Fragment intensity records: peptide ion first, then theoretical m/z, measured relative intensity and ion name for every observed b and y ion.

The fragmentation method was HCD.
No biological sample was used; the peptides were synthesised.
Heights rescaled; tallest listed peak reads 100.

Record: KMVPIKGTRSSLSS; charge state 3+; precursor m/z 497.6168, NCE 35
106.050	100	y1+
193.082	76	y2+
260.143	8	b2+
359.211	49	b3+
428.260	5	b8++
456.264	14	b4+
461.751	20	y9++
518.293	5	y10++
549.826	4	b10++
566.820	63	y11++
569.348	15	b5+
593.342	16	b11++
616.354	18	y12++
649.884	26	b12++
681.874	11	y13++
693.400	15	b13++
737.379	5	y7+
794.400	62	y8+
922.495	25	y9+
1011.613	2	b9+
1035.579	4	y10+
1132.632	7	y11+

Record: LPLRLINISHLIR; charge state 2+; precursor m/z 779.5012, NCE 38
175.119	100	y1+
211.144	29	b2+
288.203	8	y2+
401.287	10	y3+
480.329	9	b4+
538.346	8	y4+
579.361	12	b10++
617.891	8	y10++
625.378	15	y5+
635.903	9	b11++
738.462	9	y6+
820.540	12	b7+
852.505	33	y7+
933.624	8	b8+
965.589	28	y8+
1020.656	29	b9+
1078.673	34	y9+
1157.715	13	b10+
1270.799	11	b11+
1383.883	7	b12+

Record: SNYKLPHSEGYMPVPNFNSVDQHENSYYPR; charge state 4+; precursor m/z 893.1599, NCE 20
202.082	19	b2+
272.172	11	y2+
365.146	7	b3+
464.238	6	b8++
528.759	10	b9++
557.270	10	b10++
606.325	9	b5+
638.801	52	b11++
656.294	15	y16+++
704.318	100	y11++
704.322	100	b12++
747.834	8	y12++
752.848	8	b13++
802.382	66	b14++
840.436	7	b7+
878.390	6	y14++
881.724	16	y22+++
983.938	71	y16++
1081.998	57	y18++
1082.002	57	b19++
1123.519	7	y28+++
1193.533	7	y9+
1276.596	5	b11+
1407.629	20	y11+
1407.636	20	b12+
1603.757	8	b14+

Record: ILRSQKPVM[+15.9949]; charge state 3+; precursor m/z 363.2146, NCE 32
166.053	100	y1+
265.122	18	y2+
362.174	38	y3+
412.261	7	b7++
431.234	19	y7++
487.776	87	y8++
490.269	7	y4+
598.367	6	b5+
705.360	6	y6+
726.462	9	b6+

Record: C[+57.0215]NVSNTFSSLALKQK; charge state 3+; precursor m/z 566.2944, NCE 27
147.113	18	y1+
275.081	43	b2+
374.149	17	b3+
511.306	7	y9++
516.350	9	y4+
587.388	26	y5+
618.851	19	y11++
662.367	100	y12++
676.272	7	b6+
711.901	74	y13++
768.923	16	y14++
787.504	19	y7+
874.536	33	y8+
1021.604	7	y9+

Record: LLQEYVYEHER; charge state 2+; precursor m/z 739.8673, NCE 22
175.119	8	y1+
227.175	14	b2+
304.162	9	y2+
355.234	23	b3+
441.220	14	y3+
484.277	21	b4+
570.263	19	y4+
626.783	100	y9++
647.340	17	b5+
683.325	36	y10++
733.326	57	y5+
746.408	16	b6+
832.395	42	y6+
909.472	6	b7+
995.458	43	y7+
1038.514	3	b8+
1124.501	47	y8+
1175.573	4	b9+
1252.559	24	y9+
1304.616	6	b10+

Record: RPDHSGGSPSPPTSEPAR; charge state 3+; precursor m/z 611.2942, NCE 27
254.161	2	b2+
343.209	4	y3+
369.188	3	b3+
379.196	5	y7++
397.681	8	b8++
427.722	100	y8++
446.207	2	b9++
471.238	3	y9++
489.723	24	b10++
519.764	10	y10++
538.249	8	b11++
559.283	4	y5+
660.331	4	y6+
707.322	2	b7+
757.384	32	y7+
794.354	15	b8+
854.437	21	y8+
941.469	4	y9+
978.439	26	b10+
1038.521	4	y10+

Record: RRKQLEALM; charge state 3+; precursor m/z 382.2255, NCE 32
150.058	76	y1+
263.142	2	y2+
285.185	3	b4++
313.210	3	b2+
341.727	3	b5++
406.248	100	b6++
441.767	75	b7++
498.309	38	b8++
569.363	2	b4+
811.490	4	b6+
882.527	8	b7+

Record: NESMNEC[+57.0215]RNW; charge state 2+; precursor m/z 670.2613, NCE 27
205.097	11	y1+
244.093	53	b2+
331.125	14	b3+
475.241	12	y3+
635.272	25	y4+
764.314	19	y5+
878.357	57	y6+
1009.398	33	y7+
1021.383	8	b8+
1096.430	100	y8+
1135.426	6	b9+
1225.472	6	y9+

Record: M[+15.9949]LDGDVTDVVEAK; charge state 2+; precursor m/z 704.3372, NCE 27
147.113	10	y1+
218.150	24	y2+
261.127	67	b2+
347.193	25	y3+
376.154	38	b3+
430.740	1	y8++
433.175	7	b4+
446.261	25	y4+
545.329	14	y5+
548.202	22	b5+
574.278	1	y11++
630.820	2	y12++
647.271	11	b6+
660.356	17	y6+
748.318	4	b7+
761.404	58	y7+
860.472	31	y8+
863.345	4	b8+
962.414	6	b9+
975.499	14	y9+
1032.521	53	y10+
1061.482	4	b10+
1147.548	100	y11+
1190.525	3	b11+
1260.632	9	y12+